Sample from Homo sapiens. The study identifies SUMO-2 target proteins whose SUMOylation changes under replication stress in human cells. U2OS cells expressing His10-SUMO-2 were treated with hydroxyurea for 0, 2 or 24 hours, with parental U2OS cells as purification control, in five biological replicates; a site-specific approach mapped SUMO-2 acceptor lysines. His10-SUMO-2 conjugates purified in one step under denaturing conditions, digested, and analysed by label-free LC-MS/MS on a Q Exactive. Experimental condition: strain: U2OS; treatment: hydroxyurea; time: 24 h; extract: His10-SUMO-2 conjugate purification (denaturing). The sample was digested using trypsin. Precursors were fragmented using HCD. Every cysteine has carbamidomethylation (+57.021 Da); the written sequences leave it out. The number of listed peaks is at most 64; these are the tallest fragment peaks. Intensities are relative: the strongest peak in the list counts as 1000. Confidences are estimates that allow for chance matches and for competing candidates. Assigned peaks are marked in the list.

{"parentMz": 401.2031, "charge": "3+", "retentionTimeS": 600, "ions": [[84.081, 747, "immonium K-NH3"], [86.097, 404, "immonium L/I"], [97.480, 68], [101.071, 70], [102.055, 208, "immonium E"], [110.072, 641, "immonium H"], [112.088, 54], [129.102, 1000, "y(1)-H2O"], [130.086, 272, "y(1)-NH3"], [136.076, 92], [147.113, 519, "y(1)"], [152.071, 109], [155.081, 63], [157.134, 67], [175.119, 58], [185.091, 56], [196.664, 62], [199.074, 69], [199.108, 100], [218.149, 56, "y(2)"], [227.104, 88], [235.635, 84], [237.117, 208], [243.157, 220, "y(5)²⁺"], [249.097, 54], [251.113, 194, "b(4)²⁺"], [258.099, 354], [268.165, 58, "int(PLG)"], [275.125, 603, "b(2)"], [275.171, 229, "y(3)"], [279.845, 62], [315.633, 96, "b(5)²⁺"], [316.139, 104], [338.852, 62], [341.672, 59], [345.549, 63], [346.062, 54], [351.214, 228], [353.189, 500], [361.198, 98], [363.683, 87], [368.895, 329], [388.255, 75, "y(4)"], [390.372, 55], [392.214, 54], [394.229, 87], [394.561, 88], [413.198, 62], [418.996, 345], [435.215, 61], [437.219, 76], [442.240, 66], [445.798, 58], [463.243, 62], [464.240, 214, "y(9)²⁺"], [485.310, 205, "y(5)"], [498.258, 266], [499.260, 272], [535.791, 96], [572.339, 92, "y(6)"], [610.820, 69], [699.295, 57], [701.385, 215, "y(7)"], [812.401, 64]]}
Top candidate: HHPEESPLGAK, probability 99%
Elemental formula: C52H80N16O17
Mass error: -1.1 ppm
Cleavages seen: 8 of 10